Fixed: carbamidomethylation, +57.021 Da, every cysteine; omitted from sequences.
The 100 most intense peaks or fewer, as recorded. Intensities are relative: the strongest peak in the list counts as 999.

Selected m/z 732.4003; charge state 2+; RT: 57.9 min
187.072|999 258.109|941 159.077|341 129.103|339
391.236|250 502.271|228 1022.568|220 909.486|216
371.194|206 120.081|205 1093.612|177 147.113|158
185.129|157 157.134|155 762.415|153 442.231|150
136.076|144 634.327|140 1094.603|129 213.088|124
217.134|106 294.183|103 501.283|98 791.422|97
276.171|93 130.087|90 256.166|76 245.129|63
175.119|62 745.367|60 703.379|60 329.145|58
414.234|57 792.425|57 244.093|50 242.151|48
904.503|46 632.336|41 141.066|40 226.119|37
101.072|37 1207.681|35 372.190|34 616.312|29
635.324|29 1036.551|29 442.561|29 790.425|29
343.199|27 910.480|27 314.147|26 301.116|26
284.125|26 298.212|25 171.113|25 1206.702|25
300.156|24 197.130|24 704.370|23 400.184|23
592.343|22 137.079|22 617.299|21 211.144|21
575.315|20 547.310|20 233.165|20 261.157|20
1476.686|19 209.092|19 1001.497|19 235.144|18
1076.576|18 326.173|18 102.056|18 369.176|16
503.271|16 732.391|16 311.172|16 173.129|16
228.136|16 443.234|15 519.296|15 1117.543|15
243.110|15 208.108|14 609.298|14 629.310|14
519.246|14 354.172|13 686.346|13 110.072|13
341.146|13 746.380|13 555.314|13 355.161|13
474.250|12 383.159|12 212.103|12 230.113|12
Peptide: DAALALFKDQPFK (firm, 99%)
Calculated monoisotopic mass: 1462.7820 Da; Bonds covered: 11 of 12; Order not shown by the fragments: D1-A2
What each peak is:
147.113 y1
294.183 y2
391.236 y3
519.296 y4
634.327 y5
762.415 y6
909.486 y7
1022.568 y8
1093.612 y9
547.310 y9++
1206.702 y10
187.072 b2
258.109 b3
371.194 b4
442.231 b5
555.314 b6
129.103 y1-H2O
130.087 y1-NH3
276.171 y2-H2O
501.283 y4-H2O
502.271 y4-NH3
616.312 y5-H2O
617.299 y5-NH3
1076.576 y9-NH3
159.077 a2
230.113 a3
343.199 a4
414.234 a5
157.134 int AL-CO
185.129 int AL
217.134 int PF-CO
226.119 int QP
244.093 int DQ
245.129 int PF
256.166 int AAL
298.212 int LAL
341.146 int DQP
372.190 int KDQ
101.072 imm Q
120.081 imm F
443.234 b5 iso1
503.271 y4-NH3 iso1

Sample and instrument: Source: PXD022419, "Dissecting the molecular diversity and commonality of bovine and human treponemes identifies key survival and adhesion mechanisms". Recorded for this sample: material: cell pellet. The digest was prepared with trypsin. MS instrument: Q Exactive.